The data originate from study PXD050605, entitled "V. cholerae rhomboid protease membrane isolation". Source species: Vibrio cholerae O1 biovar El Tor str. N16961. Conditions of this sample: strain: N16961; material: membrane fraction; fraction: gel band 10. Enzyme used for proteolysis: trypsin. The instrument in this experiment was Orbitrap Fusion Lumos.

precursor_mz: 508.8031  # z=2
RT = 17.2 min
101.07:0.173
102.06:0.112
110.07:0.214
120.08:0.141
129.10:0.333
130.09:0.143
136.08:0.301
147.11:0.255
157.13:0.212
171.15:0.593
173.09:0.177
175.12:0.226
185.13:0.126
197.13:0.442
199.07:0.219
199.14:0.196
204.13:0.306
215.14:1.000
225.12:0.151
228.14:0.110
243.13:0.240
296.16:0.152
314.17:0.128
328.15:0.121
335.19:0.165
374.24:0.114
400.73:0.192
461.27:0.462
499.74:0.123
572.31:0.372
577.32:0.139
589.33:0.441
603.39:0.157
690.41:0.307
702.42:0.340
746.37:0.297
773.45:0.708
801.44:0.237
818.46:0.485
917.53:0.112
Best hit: VVQIEITSK
Match probability: 0.99
PTMs: none; Elemental formula: C45H81N11O15; Monoisotopic mass: 1015.5914 Da; Mass error: +0.3 ppm; Share of listed intensity explained: 32%; Bond coverage: 6 of 8; Protein match: P-type Zn(2+) transporter (VC_1033, Q9KT72); Position in protein: 340-348; Observed mass: 1015.592 Da; Residues the ladder does not order: E5-I6, T7-S8
Assignments:
101.07 → Q immonium
102.06 → E immonium
129.10 → y1-H2O
130.09 → y1-NH3
147.11 → y1
171.15 → a2
199.14 → b2
335.19 → y3
400.73 → y7-H2O++
577.32 → y5
690.41 → y6
801.44 → y7-NH3
818.46 → y7
917.53 → y8
Another precursor seems to contribute: EIALQSGLGK, charge 2, m/z 508.29; its peaks: y2 204.13, b2 243.13, b3 314.17, y5 461.27, y6 589.33, y7 702.42, y8 773.45